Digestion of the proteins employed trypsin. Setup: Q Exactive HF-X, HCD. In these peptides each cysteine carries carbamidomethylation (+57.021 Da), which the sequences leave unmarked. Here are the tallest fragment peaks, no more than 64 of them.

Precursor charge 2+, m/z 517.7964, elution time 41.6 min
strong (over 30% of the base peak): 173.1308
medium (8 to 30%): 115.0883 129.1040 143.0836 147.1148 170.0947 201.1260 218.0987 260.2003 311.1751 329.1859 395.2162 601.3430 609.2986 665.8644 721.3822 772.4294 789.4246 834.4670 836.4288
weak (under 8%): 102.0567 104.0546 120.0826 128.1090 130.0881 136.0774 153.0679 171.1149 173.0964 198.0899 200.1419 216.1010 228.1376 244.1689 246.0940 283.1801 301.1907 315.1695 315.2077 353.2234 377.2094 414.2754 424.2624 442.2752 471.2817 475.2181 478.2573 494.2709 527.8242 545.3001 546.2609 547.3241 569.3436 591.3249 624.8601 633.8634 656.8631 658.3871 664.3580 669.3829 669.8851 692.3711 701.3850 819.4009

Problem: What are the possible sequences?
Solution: SILGSVTTEK
Confidence in the match: 0.99
Competing matches: none in contention

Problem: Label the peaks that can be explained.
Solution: 102.0567 [imm E] | 129.1040 [y1-H2O] | 130.0881 [y1-NH3] | 147.1148 [y1] | 173.1308 [a2] | 201.1260 [b2] | 353.2234 [b4-H2O] | 377.2094 [y3] | 478.2573 [y4] | 658.3871 [b7] | 664.3580 [y6] | 721.3822 [y7] | 834.4670 [y8]
Apparently also in the isolation window: SLNIDM(ox)SLK/2 at m/z 518.78, with 260.2003 [y2] | 315.1695 [b3] | 494.2709 [y4] | 609.2986 [y5] | 836.4288 [y7]